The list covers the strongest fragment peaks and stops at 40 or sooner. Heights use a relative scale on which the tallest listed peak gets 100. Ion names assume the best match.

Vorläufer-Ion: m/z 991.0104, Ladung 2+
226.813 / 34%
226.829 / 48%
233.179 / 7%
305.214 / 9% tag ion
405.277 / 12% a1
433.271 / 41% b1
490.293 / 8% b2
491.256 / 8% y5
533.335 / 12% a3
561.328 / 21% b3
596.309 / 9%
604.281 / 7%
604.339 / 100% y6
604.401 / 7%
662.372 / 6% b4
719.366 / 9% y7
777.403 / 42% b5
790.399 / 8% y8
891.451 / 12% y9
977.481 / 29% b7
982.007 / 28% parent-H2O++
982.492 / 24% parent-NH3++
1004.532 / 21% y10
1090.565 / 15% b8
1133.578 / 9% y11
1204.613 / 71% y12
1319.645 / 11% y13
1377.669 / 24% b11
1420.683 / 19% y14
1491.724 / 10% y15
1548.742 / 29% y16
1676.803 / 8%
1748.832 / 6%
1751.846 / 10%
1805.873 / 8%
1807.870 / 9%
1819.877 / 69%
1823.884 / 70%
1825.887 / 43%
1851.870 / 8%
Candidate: (+304.21)-QGATDAEITADLASASR
Estimated probability: 99%
PTMs: a TMTpro tag on the N-terminus
Molecular formula: C75[13C]7H138N22[15N]2O32
Calculated mass: 1980.0085 Da
Mass error: -1.1 ppm
Intensity explained: 63%
Cleavages seen: 12 of 16
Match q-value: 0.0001
From protein: Alpha-amylase (malA, Q6MKU9)
Protein positions: 398-414
Species: Bdellovibrio bacteriovorus

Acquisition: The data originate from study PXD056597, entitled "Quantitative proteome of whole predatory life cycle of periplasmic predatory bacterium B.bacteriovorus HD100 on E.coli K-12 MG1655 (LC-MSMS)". Material from Bdellovibrio bacteriovorus HD100 was analysed. Recorded for this sample: strain: HD100 and K-12 MG1655; material: cell pellet; genotype: wild type; medium: Ca/HEPES buffer. Digestion was done with trypsin. Spectra from Orbitrap Fusion Lumos.